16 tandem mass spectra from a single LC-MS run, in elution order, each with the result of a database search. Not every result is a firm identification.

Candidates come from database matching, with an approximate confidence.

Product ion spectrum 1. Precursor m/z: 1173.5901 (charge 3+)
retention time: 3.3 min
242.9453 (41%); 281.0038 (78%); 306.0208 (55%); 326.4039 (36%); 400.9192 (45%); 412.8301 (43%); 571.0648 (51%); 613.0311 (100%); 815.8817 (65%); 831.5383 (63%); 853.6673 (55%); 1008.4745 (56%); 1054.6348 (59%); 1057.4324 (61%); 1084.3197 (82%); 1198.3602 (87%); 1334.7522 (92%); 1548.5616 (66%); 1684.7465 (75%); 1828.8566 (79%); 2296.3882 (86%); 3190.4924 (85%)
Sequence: unassigned

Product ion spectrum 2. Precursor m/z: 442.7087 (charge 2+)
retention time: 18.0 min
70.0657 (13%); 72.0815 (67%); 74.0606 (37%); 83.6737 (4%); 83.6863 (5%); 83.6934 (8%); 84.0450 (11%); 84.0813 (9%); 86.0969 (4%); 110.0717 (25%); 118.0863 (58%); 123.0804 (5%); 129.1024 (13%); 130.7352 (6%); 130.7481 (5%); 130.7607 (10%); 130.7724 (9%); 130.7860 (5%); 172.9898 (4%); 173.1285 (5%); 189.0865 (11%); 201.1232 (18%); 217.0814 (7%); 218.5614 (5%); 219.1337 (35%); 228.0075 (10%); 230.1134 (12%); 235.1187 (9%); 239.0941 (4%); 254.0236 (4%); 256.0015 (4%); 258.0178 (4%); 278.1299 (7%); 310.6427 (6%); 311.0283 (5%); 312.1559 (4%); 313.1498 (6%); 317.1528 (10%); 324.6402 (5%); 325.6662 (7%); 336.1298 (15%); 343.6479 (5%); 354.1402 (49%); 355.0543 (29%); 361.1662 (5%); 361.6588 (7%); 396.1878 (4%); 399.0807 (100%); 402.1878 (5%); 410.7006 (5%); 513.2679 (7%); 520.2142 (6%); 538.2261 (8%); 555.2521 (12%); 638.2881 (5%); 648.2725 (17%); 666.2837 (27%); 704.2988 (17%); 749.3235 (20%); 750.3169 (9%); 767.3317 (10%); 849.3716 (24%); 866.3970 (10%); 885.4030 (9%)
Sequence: SEHPSQTV
Posterior probability: 0.99
Calculated monoisotopic mass: 883.4036 Da; Matched intensity: 55%
What each peak is:
72.0815  imm V
118.0863  y1+
354.1402  b3+
74.0606  imm T
219.1337  y2+
666.2837  b6+
110.0717  imm H
749.3235  b7-H2O+
201.1232  y2-H2O+
648.2725  b6-H2O+
336.1298  b3-H2O+
70.0657  imm P
230.1134  int(QT)
189.0865  a2+
84.0450  imm E-H2O
767.3317  b7+
235.1187  int(HP)
538.2261  b5+
325.6662  y6-H2O++
217.0814  b2+
513.2679  y5-H2O+
520.2142  b5-H2O+
313.1498  int(PSQ)
638.2881  a6+
324.6402  b6-H2O++

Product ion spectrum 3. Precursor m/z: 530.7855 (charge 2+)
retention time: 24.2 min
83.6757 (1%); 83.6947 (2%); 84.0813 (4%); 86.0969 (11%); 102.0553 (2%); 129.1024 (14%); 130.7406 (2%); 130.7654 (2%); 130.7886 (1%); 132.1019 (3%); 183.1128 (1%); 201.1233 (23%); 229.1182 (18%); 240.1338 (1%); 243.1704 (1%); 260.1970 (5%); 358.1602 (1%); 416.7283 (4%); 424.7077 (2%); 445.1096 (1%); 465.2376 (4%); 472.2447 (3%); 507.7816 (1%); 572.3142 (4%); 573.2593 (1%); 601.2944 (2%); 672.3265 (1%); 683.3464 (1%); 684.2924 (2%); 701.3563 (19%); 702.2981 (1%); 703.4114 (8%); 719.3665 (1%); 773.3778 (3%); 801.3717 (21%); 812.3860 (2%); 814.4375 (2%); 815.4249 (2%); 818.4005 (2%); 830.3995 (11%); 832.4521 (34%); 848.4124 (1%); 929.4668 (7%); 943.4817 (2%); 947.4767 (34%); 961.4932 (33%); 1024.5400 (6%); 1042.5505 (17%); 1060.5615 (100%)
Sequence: VEESRAEKI
Posterior probability: 0.99
Calculated monoisotopic mass: 1059.5560 Da; Matched intensity: 69%
What each peak is:
1060.5615  parent+
832.4521  y7+
961.4932  y8+
201.1233  a2+
801.3717  b7+
229.1182  b2+
86.0969  imm L/I
703.4114  y6+
929.4668  b8+
260.1970  y2+
84.0813  imm K-NH3
416.7283  y7++
465.2376  b8++
472.2447  y8-H2O++
132.1019  y1+
773.3778  a7+
815.4249  y7-NH3+
943.4817  y8-H2O+
102.0553  imm E
814.4375  y7-H2O+
601.2944  b5+
672.3265  b6+
358.1602  b3+
243.1704  y2-NH3+

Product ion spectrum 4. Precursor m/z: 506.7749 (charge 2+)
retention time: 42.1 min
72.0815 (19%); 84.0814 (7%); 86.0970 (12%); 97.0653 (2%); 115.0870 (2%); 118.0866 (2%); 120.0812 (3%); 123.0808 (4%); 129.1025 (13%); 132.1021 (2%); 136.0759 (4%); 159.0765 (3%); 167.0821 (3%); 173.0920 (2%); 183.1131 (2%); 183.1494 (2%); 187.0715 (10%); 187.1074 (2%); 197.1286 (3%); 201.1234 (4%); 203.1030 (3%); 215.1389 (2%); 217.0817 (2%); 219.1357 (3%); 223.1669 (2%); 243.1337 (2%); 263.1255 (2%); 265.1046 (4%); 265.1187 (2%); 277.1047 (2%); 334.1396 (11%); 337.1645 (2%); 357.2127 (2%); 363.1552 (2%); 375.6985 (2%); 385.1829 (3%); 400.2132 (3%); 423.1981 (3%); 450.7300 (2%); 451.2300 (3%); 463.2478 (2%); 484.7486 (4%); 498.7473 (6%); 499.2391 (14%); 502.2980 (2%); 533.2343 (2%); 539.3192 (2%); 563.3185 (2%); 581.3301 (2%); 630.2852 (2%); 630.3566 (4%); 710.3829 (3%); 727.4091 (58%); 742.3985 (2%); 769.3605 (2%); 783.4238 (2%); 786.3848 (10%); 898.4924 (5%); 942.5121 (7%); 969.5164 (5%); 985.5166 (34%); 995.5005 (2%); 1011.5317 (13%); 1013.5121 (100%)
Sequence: GEVPQDRVI
Posterior probability: 0.99
Calculated monoisotopic mass: 1011.5349 Da; Matched intensity: 25%
What each peak is:
727.4091  y6+
72.0815  imm V
86.0970  imm L/I
187.0715  b2+
630.3566  y5+
710.3829  y6-NH3+
159.0765  a2+
132.1021  y1+
502.2980  y4+

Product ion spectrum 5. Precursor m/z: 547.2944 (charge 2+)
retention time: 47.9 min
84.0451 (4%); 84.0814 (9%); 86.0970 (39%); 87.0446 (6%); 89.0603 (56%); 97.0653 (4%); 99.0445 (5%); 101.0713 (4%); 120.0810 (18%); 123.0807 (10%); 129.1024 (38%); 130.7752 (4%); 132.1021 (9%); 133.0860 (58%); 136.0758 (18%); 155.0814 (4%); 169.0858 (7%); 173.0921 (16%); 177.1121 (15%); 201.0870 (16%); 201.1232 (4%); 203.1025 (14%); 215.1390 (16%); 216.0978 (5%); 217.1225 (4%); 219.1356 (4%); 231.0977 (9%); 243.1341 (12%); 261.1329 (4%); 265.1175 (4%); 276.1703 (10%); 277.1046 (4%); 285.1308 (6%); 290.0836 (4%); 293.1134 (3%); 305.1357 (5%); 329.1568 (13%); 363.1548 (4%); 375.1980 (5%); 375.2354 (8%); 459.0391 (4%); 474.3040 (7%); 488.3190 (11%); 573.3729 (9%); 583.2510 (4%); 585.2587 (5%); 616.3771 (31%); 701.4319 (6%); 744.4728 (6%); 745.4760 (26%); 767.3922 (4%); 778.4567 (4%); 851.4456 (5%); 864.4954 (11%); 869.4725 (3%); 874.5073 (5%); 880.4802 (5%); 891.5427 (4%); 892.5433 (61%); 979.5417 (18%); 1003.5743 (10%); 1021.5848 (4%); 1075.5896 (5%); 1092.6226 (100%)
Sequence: LEM(ox)TIKETI
Posterior probability: 0.85
Alternatives: other (confidence 0.15)
Calculated monoisotopic mass: 1092.5737 Da; Matched intensity: 11%
What each peak is:
86.0970  imm L/I
215.1390  a2+
243.1341  b2+
84.0814  imm K-NH3
132.1021  y1+
851.4456  y7+
84.0451  imm E-H2O
Probable second peptide in the scan: AEFKQIRSI/2 at m/z 546.31, with b2+ 201.0870, y2+ 219.1356, y3+ 375.2354, y4+ 488.3190, y5+ 616.3771, y6+ 744.4728, y7+ 891.5427

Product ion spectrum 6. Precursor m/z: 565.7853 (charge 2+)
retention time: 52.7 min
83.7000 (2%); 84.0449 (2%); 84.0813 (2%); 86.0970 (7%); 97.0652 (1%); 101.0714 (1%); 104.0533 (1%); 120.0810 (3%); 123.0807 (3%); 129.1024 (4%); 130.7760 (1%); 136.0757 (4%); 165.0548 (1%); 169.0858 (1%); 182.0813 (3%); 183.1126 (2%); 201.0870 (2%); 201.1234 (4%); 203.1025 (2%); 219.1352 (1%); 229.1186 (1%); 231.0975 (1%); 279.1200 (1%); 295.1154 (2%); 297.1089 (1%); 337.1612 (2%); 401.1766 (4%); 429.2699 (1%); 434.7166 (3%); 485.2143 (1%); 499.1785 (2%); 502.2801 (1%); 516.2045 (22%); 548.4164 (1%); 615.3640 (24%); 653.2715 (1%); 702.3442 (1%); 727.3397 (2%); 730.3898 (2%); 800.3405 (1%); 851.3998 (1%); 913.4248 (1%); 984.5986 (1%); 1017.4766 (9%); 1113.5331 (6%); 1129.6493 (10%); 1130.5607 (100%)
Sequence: REDDPVRML
Posterior probability: 0.90
Calculated monoisotopic mass: 1129.5550 Da; Matched intensity: 67%
What each peak is:
1130.5607  parent+
615.3640  y5+
516.2045  b4+
86.0970  imm L/I
401.1766  b3+
434.7166  b7++
499.1785  b4-NH3+
84.0449  imm E-H2O
730.3898  y6+
851.3998  b7-NH3+
104.0533  imm M

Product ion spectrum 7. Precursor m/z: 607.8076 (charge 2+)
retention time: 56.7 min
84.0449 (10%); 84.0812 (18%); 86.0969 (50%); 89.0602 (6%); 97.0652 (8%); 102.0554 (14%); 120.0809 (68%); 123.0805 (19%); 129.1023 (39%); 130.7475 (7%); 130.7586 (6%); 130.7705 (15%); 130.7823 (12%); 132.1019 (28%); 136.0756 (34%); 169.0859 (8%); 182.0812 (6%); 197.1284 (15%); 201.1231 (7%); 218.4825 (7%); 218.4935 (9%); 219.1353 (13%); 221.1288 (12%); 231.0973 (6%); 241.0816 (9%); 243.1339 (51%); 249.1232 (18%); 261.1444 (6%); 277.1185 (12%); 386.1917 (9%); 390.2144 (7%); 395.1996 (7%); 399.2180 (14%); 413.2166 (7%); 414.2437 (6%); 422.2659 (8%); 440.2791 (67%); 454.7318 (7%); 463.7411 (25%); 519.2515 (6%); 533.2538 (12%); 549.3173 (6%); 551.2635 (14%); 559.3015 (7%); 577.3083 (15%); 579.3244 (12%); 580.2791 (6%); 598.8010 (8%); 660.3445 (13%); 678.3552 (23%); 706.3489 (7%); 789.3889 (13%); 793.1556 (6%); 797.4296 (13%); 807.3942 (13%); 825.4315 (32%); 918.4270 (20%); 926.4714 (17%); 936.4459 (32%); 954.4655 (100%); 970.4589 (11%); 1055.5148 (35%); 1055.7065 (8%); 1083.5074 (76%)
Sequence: REKYTFEEI
Posterior probability: 0.99
Calculated monoisotopic mass: 1213.5979 Da; Matched intensity: 59%
What each peak is:
954.4655  b7+
1083.5074  b8+
120.0809  imm F
243.1339  y2-H2O+
86.0969  imm L/I
1055.5148  a8+
136.0756  imm Y
825.4315  b6+
132.1019  y1+
678.3552  b5+
249.1232  int(TF)
84.0812  imm K-NH3
926.4714  a7+
577.3083  b4+
102.0554  imm E
660.3445  b5-H2O+
797.4296  a6+
533.2538  b8-H2O++
277.1185  int(FE)
221.1288  int(TF-CO)
84.0449  imm E-H2O
598.8010  parent-H2O++
559.3015  b4-H2O+
413.2166  b6++
414.2437  b3+
549.3173  a4+
261.1444  y2+

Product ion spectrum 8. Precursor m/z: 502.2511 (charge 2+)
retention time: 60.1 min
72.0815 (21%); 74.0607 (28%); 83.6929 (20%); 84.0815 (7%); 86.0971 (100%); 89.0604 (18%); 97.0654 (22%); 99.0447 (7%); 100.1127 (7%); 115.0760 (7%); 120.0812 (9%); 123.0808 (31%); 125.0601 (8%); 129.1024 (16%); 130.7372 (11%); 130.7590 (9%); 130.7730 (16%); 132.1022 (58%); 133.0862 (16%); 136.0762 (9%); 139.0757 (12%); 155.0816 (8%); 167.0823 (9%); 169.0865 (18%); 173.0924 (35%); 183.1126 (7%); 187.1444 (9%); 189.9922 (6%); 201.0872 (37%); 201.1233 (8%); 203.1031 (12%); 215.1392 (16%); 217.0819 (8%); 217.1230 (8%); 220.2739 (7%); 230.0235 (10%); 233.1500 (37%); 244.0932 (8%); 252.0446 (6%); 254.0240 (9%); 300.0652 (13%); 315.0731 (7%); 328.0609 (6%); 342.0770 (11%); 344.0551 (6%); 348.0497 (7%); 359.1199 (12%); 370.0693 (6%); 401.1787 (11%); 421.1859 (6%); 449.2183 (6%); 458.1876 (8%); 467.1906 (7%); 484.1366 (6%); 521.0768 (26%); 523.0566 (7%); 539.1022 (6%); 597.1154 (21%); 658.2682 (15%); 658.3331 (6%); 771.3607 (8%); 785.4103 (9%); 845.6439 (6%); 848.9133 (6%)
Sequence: AEVDDQLTI
Posterior probability: 0.75
Alternatives: other (confidence 0.25)
What each peak is:
86.0971  imm L/I
132.1022  y1+
233.1500  y2+
201.0872  b2+
173.0924  a2+
74.0607  imm T
72.0815  imm V
215.1392  y2-H2O+
658.2682  b6+
359.1199  int(DDQ)
785.4103  y7-H2O+
458.1876  int(VDDQ)
771.3607  b7+

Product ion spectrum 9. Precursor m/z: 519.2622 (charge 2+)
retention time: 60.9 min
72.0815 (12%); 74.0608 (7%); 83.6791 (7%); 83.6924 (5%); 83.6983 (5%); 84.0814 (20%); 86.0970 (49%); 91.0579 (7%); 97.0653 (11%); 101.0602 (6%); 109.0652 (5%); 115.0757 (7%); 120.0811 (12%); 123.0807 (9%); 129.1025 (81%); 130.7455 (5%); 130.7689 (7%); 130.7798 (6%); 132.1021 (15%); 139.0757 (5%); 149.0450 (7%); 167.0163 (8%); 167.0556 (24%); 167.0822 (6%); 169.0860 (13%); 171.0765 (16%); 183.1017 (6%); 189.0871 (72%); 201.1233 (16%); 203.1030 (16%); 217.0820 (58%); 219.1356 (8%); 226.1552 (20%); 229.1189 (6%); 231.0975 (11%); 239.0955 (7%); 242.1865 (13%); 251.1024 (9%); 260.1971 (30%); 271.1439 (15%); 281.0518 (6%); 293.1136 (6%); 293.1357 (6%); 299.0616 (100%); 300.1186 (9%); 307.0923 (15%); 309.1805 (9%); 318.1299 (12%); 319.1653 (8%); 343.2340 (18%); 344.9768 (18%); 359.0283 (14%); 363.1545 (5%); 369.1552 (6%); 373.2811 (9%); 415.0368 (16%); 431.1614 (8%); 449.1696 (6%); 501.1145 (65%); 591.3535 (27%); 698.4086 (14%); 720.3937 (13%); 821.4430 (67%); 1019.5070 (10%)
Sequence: SETESMLKI
Posterior probability: 0.99
Calculated monoisotopic mass: 1036.5111 Da; Matched intensity: 37%
What each peak is:
189.0871  a2+
821.4430  y7+
217.0820  b2+
86.0970  imm L/I
260.1971  y2+
591.3535  y5+
84.0814  imm K-NH3
132.1021  y1+
720.3937  y6+
242.1865  y2-H2O+
318.1299  b3+
373.2811  y3+
300.1186  b3-H2O+
74.0608  imm T
449.1696  int(TESM)

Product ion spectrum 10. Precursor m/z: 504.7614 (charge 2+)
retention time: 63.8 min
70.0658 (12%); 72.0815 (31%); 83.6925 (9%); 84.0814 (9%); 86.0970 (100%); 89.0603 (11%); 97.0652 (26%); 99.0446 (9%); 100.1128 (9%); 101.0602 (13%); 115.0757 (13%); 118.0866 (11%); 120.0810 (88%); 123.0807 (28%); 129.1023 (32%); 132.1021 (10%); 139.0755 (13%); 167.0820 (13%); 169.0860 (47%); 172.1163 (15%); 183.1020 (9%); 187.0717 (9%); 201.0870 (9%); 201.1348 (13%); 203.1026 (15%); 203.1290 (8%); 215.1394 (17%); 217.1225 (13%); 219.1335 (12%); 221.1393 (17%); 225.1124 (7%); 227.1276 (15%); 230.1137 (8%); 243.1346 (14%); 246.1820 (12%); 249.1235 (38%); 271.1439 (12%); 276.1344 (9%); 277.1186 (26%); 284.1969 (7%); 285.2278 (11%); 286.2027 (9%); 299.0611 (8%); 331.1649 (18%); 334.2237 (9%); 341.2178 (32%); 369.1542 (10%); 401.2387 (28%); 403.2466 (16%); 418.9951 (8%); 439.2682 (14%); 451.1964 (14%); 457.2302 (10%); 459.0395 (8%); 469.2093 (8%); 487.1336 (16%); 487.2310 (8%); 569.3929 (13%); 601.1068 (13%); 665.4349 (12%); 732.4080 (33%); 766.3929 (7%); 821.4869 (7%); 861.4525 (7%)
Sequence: FECIGNVKV
Posterior probability: 0.55
Alternatives: other (confidence 0.45)
What each peak is:
86.0970  imm L/I
120.0810  imm F
249.1235  a2+
732.4080  y7+
72.0815  imm V
277.1186  b2+
246.1820  y2+
118.0866  y1+
84.0814  imm K-NH3
861.4525  y8+

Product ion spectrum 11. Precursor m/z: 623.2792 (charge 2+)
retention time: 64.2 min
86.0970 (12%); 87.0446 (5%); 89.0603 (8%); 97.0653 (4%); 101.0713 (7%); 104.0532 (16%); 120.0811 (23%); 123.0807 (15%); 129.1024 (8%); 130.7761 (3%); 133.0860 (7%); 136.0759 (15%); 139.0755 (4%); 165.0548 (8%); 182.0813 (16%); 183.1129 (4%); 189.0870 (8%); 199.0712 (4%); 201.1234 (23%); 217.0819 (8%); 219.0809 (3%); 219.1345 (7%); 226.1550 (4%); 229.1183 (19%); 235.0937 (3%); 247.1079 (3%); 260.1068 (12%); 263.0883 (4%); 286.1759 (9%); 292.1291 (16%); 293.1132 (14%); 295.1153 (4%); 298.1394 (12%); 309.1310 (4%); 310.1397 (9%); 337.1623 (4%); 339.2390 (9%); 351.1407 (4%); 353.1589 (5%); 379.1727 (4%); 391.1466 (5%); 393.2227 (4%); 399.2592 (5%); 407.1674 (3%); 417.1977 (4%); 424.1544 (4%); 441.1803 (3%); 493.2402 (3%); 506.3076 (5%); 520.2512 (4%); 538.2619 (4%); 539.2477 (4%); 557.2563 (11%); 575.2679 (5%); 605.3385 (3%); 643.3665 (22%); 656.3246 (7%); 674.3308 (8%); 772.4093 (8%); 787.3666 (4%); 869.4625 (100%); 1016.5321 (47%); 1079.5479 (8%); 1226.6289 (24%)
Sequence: DTVTSAVMMQY
Posterior probability: 0.99
Calculated monoisotopic mass: 1244.5417 Da; Matched intensity: 27%
What each peak is:
292.1291  y2-H2O+
182.0813  y1+
104.0532  imm M
136.0759  imm Y
293.1132  y2-NH3+
298.1394  b3-H2O+
557.2563  b6-H2O+
310.1397  y2+
674.3308  b7+
217.0819  b2+
189.0870  a2+
101.0713  imm Q
656.3246  b7-H2O+
391.1466  int(MMQ)
575.2679  b6+
199.0712  b2-H2O+
417.1977  b4+
424.1544  y3-NH3+
787.3666  b8-H2O+
441.1803  y3+

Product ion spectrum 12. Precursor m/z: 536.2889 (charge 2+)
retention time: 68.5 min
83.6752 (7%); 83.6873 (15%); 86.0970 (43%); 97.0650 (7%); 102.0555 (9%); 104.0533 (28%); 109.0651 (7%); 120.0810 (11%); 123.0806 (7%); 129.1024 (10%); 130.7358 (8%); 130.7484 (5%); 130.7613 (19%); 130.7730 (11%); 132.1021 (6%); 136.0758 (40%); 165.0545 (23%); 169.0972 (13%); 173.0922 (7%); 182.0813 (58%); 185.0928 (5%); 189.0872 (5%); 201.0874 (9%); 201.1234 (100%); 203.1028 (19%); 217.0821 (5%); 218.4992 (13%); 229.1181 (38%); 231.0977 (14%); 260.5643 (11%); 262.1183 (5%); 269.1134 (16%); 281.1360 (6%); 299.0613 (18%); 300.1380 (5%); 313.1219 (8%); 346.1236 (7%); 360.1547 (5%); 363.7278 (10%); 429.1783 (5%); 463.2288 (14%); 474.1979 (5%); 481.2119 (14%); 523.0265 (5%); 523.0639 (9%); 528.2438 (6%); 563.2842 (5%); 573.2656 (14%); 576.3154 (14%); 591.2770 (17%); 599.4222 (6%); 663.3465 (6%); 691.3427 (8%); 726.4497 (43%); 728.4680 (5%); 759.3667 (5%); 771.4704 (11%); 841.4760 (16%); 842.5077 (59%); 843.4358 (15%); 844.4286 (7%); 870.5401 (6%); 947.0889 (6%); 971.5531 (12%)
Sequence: TEDPLEVRI
Posterior probability: 0.85
Alternatives: other (confidence 0.15)
Calculated monoisotopic mass: 1070.5608 Da; Matched intensity: 18%
What each peak is:
726.4497  y6+
86.0970  imm L/I
203.1028  a2+
841.4760  y7+
231.0977  b2+
363.7278  y6++
102.0555  imm E
346.1236  b3+
132.1021  y1+

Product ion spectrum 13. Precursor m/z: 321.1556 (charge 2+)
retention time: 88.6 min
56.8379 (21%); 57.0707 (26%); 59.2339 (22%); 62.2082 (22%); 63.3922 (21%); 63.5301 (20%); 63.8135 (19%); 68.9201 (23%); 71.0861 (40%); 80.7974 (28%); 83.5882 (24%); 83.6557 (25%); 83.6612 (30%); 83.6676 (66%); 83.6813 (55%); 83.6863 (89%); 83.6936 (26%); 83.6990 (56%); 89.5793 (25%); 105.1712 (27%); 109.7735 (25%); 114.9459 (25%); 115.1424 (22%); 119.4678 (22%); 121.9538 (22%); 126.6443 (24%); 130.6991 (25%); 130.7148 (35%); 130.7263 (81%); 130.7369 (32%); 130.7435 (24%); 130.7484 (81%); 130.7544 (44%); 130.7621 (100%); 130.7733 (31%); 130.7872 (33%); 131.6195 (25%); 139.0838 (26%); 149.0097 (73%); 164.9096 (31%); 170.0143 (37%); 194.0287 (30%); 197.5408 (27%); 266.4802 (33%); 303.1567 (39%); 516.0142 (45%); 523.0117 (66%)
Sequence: none found

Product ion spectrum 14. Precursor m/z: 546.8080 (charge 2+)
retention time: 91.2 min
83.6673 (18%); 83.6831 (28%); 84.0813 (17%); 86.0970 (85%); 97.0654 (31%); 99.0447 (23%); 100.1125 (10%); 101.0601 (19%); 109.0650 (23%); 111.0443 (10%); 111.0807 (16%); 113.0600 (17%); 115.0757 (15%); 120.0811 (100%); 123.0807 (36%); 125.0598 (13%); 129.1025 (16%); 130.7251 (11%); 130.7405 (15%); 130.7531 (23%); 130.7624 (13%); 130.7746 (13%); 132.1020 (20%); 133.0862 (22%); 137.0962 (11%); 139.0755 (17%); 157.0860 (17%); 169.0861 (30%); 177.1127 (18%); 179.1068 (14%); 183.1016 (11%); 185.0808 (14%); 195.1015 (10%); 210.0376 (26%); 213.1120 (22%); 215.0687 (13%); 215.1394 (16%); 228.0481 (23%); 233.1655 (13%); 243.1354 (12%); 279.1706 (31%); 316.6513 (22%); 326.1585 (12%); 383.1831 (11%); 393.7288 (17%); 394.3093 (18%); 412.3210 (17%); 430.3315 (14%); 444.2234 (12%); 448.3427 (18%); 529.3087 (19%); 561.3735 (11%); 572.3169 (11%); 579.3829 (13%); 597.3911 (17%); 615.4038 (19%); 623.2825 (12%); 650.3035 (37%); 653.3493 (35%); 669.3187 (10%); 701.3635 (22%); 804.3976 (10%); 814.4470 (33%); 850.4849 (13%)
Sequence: IEKSGWLFI
Posterior probability: 0.55
Alternatives: other (confidence 0.45)
What each peak is:
120.0811  imm F
86.0970  imm L/I
814.4470  b7+
279.1706  y2+
701.3635  b6+
132.1020  y1+
84.0813  imm K-NH3
215.1394  a2+
850.4849  y7+
444.2234  int(SGWL)
243.1354  b2+

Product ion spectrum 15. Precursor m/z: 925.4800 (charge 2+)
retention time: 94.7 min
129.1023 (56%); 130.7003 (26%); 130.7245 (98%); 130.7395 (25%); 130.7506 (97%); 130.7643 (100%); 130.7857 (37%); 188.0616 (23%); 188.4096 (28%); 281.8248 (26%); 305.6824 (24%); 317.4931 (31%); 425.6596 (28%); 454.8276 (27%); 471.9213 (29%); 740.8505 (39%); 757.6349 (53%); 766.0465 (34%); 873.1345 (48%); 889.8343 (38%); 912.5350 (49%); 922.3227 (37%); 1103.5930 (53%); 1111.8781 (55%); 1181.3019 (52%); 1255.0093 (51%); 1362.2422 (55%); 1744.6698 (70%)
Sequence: unassigned

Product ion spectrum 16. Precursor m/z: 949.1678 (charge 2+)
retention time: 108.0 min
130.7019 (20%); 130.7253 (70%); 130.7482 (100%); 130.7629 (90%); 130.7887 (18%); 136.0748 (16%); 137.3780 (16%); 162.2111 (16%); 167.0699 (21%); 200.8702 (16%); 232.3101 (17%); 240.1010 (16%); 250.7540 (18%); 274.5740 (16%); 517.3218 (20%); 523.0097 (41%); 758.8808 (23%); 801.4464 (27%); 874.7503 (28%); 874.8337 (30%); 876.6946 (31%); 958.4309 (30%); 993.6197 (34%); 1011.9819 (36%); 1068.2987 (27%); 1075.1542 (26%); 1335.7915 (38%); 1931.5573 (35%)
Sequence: unassigned

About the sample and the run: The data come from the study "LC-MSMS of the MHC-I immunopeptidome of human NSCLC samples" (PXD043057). Organism: Homo sapiens. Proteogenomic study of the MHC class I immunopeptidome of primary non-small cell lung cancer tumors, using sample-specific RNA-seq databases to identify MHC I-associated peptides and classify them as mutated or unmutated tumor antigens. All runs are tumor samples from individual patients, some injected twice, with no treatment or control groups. Sample details: material: lung tumor tissue; clinical group: non-small cell lung carcinoma; extract: MHC class I immunoprecipitation (W6/32), eluted peptides. No digest: the peptides were measured without adding a protease. Instrument: orbitrap.